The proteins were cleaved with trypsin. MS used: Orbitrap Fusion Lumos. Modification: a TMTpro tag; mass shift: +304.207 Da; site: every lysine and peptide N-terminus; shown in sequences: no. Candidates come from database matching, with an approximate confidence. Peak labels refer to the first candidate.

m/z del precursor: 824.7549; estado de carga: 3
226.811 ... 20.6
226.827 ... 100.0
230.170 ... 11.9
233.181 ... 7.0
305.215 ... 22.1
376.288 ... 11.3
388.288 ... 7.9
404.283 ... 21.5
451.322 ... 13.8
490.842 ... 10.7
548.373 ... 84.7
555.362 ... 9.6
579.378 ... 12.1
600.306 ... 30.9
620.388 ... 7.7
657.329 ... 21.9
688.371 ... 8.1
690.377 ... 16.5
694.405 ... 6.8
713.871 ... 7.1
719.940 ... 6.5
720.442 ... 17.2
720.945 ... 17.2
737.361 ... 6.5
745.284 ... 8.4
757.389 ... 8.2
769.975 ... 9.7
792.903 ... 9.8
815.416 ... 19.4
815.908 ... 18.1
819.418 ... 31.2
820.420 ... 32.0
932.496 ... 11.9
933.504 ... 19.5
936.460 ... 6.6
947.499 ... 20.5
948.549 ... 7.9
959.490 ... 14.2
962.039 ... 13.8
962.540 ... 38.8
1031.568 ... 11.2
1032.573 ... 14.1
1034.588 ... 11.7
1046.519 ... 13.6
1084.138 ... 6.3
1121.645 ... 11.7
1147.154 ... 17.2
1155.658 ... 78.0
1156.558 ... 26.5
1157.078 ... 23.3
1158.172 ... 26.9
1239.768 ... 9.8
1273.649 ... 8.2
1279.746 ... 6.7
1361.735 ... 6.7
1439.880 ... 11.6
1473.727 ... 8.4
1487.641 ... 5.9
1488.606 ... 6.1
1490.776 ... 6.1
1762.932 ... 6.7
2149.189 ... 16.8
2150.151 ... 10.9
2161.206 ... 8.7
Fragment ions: 688.371 [y6] | 959.490 [y9] | 1046.519 [y10] | 1273.649 [y12] | 600.306 [b7++] | 657.329 [b8++] | 713.871 [b9++] | 757.389 [b10++] | 792.903 [b11++] | 936.460 [b14++] | 720.442 [b3-NH3] | 819.418 [b12-H2O++] | 305.215 [whole tag]
Candidate: YRLEMSDNLSAAESQALNR
Reliability: probable, 90%
Also possible: none
Monoisotopic mass: 2471.2399 Da | Mass error: +1.2 ppm | Intensity explained: 18% | Precursor neutral mass: 2471.243 Da